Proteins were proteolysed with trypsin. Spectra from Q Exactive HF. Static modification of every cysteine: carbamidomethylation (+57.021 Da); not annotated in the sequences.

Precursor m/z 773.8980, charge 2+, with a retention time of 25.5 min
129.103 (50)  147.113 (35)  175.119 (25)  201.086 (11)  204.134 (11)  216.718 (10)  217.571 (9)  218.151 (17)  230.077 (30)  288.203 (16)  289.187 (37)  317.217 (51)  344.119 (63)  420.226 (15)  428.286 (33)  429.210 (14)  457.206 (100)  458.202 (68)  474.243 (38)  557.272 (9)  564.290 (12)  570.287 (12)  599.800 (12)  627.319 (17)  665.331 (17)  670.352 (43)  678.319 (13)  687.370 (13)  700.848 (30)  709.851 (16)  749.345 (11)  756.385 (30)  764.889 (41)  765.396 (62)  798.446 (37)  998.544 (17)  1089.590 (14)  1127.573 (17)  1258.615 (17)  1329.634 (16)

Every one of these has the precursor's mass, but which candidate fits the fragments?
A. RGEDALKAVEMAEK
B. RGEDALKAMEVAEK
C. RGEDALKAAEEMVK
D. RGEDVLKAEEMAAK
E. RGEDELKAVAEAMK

D, i.e. RGEDVLKAEEMAAK. Compare the matched b and y ions: 4 for A, 4 for B, 4 for C, 18 for D and 6 for E.

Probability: 99%
Identified fragments:
- y1 +K, 147.113
- y2 +A, 218.151
- y3 +A, 289.187
- y4 +M, 420.226
- y6 +EE, 678.319
- y7 +A, 749.345
- y10 +VLK, 1089.590
- b4, 458.202
- b5 +V, 557.272
- b6 +L, 670.352
- b7 +K, 798.446
- b9 +AE, 998.544
- b10 +E, 1127.573
- b10^2, 564.290
- b11 +M, 1258.615
- b12 +A, 1329.634
- b12^2, 665.331
- b13^2 +A, 700.848
- y1-H2O, 129.103
- prec-H2O^2, 764.889
- prec-NH3^2, 765.396
- int AE, 201.086